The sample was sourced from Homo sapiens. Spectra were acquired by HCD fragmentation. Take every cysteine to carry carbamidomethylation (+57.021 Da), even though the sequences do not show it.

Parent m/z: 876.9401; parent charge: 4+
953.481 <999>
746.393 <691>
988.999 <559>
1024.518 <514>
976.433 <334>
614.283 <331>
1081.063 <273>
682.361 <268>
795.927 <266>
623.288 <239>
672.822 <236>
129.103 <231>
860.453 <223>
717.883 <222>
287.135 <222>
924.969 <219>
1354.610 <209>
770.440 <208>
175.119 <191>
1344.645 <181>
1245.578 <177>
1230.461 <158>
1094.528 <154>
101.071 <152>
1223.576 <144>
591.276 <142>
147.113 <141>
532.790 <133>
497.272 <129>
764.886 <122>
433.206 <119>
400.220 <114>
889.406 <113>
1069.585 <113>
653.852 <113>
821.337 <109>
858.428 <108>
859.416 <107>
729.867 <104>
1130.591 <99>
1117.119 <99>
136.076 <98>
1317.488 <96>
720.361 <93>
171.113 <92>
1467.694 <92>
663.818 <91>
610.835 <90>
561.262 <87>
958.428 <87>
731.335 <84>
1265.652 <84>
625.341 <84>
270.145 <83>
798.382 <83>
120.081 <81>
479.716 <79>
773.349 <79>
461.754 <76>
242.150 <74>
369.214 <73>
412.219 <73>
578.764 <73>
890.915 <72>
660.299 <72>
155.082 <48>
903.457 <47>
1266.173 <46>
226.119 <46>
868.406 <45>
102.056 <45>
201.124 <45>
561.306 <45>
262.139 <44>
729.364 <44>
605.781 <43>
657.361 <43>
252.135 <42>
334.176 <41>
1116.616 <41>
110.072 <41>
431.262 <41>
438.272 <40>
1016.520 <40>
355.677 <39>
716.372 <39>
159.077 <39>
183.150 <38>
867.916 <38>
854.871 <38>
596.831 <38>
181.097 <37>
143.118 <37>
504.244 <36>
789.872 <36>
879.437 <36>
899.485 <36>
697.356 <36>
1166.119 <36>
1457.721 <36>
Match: RDSVDSAGTSPTAVLAAGEEVGAGGGPGGGRPGAGTPLR
Confidence: 99%
Mods: none
Elemental formula: C144H238N48O54
Precursor mass error: -1.1 ppm
Protein: Tumor protein p63-regulated gene 1-like protein (TPRG1L, Q5T0D9)
Location: 5-43
Observed mass: 3503.731 Da
Explained peaks: 102.056 Imm-E, 143.118 int(AV-CO), 155.082 int(GP), 171.113 int(AV), 175.119 y1, 226.119 int(PGA), 252.135 int(PTA-H2O), 270.145 int(PTA), 287.135 b5^2, 369.214 int(PTAV), 479.716 b10-H2O^2, 578.764 b12-H2O^2, 596.831 y13^2, 614.283 b13-H2O^2, 623.288 b13^2, 625.341 y14^2, 653.852 y15^2, 660.299 b6, 663.818 b14-H2O^2, 672.822 b14^2, 682.361 y16^2, 717.883 y17^2, 720.361 b15-H2O^2, 729.364 b15^2, 731.335 b7, 746.393 y18^2, 764.886 b16^2, 795.927 y19^2, 860.453 y20^2, 889.406 b9, 924.969 y21^2, 953.481 y22^2, 958.428 b10-H2O, 976.433 b10, 988.999 y23^2, 1016.520 y35^3, 1024.518 y24^2, 1081.063 y25^2, 1130.591 y26^2, 1166.119 y27^2, 1245.578 b13, 1344.645 b14, 1457.721 b15
Probably co-isolated: SAQIMESQYGHLFDK (2+, m/z 877.41): 147.113 y1, 159.077 b2, 262.139 y2, 400.220 b4, 716.372 y6, 879.437 y7, 1094.528 y9, 1223.576 y10, 1354.610 y11, 1467.694 y12